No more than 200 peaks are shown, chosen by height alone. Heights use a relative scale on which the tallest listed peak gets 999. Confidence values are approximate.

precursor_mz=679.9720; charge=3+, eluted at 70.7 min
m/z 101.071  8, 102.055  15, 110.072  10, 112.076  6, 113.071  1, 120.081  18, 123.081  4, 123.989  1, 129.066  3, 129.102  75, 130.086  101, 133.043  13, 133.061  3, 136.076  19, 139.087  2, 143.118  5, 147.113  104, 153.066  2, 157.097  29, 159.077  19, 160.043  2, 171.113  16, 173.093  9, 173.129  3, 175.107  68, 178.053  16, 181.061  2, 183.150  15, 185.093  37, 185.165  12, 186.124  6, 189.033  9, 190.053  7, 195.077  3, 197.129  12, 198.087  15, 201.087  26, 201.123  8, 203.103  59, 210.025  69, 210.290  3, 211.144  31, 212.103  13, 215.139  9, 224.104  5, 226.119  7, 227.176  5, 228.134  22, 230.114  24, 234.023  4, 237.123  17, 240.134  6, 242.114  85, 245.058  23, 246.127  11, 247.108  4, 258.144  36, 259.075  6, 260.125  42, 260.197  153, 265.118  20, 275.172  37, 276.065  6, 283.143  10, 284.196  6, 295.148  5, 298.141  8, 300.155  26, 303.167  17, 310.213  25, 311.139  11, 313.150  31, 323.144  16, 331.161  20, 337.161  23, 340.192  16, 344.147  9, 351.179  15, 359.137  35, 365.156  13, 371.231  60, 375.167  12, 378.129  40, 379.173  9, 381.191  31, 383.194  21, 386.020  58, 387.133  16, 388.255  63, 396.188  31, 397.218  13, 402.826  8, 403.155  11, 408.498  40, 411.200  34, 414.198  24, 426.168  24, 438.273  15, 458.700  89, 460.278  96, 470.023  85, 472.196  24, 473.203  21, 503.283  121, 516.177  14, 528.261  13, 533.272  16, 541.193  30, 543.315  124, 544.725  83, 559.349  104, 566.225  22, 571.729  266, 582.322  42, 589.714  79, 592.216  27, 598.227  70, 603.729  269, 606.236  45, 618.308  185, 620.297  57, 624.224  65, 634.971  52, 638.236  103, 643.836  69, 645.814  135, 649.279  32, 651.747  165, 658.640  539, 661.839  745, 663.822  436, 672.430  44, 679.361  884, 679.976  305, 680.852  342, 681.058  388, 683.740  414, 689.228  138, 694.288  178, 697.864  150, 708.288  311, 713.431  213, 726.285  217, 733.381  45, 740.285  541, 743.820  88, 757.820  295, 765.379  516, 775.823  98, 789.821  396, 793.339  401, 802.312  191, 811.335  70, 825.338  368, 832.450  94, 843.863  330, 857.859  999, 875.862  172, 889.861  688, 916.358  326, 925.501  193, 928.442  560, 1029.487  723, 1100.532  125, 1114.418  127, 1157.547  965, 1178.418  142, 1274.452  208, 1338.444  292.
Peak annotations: none made
Leading candidate: unassigned

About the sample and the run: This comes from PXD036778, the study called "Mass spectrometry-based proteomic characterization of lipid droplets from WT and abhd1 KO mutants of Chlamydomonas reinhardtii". Biological source: Chlamydomonas reinhardtii. Lipid droplets isolated by sucrose gradient flotation from French-press lysed N-starved cells, detergent and salt washed, trypsin digested, nanoLC-MS/MS on Q Exactive HF, label-free. Recorded for this sample: material: isolated lipid droplets; treatment: nitrogen starvation; genotype: abhd1-1 knockout. Digest: trypsin. Spectrometer: Q Exactive HF.